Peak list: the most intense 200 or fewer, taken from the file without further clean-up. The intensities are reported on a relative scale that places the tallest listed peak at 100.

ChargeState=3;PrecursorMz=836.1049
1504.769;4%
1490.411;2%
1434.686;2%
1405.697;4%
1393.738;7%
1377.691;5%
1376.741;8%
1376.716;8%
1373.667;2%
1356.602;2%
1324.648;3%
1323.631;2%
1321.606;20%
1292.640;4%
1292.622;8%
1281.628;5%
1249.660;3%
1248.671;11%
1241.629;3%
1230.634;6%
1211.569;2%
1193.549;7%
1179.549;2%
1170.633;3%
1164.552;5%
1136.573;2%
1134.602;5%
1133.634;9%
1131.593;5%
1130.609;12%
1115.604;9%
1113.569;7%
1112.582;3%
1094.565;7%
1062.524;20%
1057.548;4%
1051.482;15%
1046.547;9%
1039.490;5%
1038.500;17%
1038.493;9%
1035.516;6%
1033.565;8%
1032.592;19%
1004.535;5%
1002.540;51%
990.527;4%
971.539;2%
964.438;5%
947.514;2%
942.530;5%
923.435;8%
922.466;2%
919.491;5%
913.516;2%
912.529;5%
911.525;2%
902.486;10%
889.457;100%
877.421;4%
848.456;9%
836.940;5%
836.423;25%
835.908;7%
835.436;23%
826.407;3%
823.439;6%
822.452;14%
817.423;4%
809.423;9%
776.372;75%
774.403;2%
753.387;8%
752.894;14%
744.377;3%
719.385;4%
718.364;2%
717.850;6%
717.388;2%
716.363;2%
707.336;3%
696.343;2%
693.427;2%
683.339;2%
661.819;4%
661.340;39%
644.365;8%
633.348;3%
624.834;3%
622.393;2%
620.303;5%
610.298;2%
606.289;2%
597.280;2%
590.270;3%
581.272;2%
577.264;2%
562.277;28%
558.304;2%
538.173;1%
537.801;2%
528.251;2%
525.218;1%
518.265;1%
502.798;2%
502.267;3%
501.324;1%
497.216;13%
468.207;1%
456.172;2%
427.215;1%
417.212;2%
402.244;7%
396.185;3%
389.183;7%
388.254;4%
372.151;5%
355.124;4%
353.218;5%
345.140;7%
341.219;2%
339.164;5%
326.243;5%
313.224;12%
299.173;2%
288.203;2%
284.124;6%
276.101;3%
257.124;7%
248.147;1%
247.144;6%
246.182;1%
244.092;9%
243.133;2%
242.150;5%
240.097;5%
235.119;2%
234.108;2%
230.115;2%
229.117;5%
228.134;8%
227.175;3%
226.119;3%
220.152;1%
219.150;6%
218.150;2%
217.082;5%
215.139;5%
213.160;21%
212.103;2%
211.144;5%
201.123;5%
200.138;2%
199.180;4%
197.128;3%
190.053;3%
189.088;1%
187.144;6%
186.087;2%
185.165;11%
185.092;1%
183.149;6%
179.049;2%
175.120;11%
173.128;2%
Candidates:
- VLLPHFDPLTDQQLLDVC(cam)NLR (almost certain)
Mods: carbamidomethylation on C18; Formula: C112H180N30O33S; Theoretical neutral mass: 2505.3050 Da; Precursor mass error: -4.8 ppm; Backbone bonds with an ion: 16 of 20; Order taken from the database: V1-L2, P4-D7
Annotation: y1 = 175.12, y2 = 288.20, y3 = 402.24, y4 = 562.28, y5 = 661.34, y6 = 776.37, y7 = 889.46, y8 = 1002.54, y9 = 1130.61, y11 = 1373.67, b2 = 213.16, b3 = 326.24, b7 = 822.45, b8 = 919.49, b9 = 1032.59, b10 = 1133.63, b11 = 1248.67, b11++ = 624.83, b12 = 1376.72, b13 = 1504.77, b13++ = 752.89, b14++ = 809.42, y9-H2O = 1112.58, y9-NH3 = 1113.57, y10-NH3 = 1241.63, b10-H2O = 1115.60, b11-H2O = 1230.63, b13-NH3++ = 744.38, a2 = 185.17, int. LP-CO = 183.15, int. LT-CO = 187.14, int. TD-CO = 189.09, int. LT-H2O = 197.13, int. LL-CO = 199.18, int. NL-CO = 200.14, int. LD-CO = 201.12, int. LP = 211.14, int. LT = 215.14, int. TD = 217.08, int. LL = 227.18, int. NL = 228.13, int. LD = 229.12, int. PH = 235.12, int. QL = 242.15, int. DQ = 244.09, int. QQ = 257.12, int. TDQ = 345.14, int. DQQ = 372.15, int. PHFD = 497.22, int. PLTDQQ = 683.34

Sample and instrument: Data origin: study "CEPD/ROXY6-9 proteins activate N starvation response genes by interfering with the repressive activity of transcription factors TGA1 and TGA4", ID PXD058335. Organism: Arabidopsis thaliana. Protease used: trypsin. Measured on Q Exactive HF. Peaks come from MaxQuant's processed lists, in which most multiply charged fragments are given as 1+.